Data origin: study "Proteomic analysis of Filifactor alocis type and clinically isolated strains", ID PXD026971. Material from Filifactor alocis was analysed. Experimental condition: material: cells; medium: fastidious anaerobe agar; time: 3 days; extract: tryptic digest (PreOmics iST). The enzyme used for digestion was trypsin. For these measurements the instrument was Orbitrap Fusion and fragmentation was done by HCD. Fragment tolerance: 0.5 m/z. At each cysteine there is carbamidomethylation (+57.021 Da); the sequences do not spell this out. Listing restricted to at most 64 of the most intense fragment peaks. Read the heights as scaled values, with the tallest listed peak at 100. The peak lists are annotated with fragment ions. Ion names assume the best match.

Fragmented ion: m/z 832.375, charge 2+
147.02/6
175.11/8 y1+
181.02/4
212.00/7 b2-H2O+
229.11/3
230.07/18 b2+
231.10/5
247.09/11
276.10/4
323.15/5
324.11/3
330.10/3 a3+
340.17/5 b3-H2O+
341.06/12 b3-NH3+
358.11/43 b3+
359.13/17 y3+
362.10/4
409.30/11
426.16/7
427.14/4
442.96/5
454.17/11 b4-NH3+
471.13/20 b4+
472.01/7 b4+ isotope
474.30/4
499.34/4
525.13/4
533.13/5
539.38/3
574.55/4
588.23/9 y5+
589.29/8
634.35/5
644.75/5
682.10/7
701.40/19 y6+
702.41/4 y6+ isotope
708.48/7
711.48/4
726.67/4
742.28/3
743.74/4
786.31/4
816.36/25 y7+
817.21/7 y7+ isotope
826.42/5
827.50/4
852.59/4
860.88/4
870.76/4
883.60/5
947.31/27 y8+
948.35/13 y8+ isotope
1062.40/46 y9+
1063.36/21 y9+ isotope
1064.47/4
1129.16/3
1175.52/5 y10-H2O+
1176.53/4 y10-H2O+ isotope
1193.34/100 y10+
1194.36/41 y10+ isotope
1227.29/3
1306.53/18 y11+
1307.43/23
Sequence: DNQIMDMDINDALR
Chance of being right: 0.99
Theoretical neutral mass: 1662.7342 Da
Bonds covered: 10 of 13
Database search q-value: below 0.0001
Taxon: Filifactor alocis
Observed mass: 1662.735 Da